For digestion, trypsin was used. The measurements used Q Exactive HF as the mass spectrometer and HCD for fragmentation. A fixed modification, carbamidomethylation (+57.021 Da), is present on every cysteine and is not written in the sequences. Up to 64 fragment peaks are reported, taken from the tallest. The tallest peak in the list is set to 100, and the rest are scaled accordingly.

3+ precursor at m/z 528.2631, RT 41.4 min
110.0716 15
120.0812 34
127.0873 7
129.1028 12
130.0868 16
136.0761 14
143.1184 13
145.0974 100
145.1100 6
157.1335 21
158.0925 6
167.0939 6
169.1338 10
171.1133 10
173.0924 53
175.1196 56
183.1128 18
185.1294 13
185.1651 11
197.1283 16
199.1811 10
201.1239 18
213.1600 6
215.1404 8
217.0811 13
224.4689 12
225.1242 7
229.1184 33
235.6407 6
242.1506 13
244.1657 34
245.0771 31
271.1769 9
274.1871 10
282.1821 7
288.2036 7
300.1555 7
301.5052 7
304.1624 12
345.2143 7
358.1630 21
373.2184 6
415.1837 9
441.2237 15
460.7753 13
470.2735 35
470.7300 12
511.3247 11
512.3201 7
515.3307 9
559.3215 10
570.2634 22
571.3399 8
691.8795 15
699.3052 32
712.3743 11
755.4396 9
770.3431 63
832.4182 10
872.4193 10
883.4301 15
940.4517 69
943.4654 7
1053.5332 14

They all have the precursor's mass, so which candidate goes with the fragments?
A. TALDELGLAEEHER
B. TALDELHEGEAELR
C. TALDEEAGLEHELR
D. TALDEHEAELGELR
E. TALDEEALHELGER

Answer: A
Tally of matched b and y ions: 11 for A, 6 for B, 4 for C, 4 for D and 4 for E.

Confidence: 0.99
What each peak is:
110.07 Imm-H
143.12 internal-LG-CO
145.10 a2
157.13 internal-AL-CO
158.09 y1-NH3
171.11 internal-LG
173.09 b2
175.12 y1
185.13 internal-AL
201.12 internal-LD-CO
217.08 internal-DE-CO
229.12 internal-LD
242.15 internal-GLA
245.08 internal-DE
300.16 internal-ALD
304.16 y2
358.16 internal-LDE
415.18 internal-DELG
441.22 y3
470.73 y8 2+
570.26 y4
699.31 y5
770.34 y6
883.43 y7
940.45 y8
1053.53 y9